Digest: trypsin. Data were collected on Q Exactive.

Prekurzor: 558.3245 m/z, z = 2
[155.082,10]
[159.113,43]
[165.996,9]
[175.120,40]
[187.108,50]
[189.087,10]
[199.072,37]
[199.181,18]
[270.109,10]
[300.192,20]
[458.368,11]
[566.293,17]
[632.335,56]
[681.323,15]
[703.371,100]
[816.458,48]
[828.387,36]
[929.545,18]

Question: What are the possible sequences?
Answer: SVLLASAALDR (0.99)

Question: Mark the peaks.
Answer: y1 +R at 175.12, y6 at 632.34, y7 +A at 703.37, y8 +L at 816.46, y9 +L at 929.55, b2 +SV at 187.11, b3 +L at 300.19, a2 at 159.11